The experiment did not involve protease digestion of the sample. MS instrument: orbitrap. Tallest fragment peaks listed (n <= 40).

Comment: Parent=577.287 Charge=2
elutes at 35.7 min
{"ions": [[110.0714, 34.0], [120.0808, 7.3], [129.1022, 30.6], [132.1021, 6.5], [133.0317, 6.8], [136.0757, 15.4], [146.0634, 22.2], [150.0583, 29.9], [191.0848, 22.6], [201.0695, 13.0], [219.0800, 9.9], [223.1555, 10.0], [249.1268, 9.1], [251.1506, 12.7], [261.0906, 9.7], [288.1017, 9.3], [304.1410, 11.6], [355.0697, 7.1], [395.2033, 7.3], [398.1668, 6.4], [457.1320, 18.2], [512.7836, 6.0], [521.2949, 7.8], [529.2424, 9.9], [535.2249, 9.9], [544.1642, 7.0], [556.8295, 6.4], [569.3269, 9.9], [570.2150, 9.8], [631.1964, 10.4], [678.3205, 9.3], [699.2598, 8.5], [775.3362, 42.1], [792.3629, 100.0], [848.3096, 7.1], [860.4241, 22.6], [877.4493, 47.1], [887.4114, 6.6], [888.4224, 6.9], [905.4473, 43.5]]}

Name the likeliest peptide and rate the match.
1) KEHGPENIVM 99%

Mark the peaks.
110.07: H immonium | 150.06: y1 | 249.13: y2 | 395.20: b3 | 398.17: GPEN internal | 678.32: b6 | 775.34: b7-NH3 | 792.36: b7 | 877.45: a8 | 888.42: b8-NH3 | 905.45: b8

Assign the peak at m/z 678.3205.
m/z 678.3205 represents b6, namely the first 6 residues (KEHGPE), charge 1+.

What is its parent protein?
Ras-related protein Rab-31 (RAB31, Q13636), residues 105 to 114.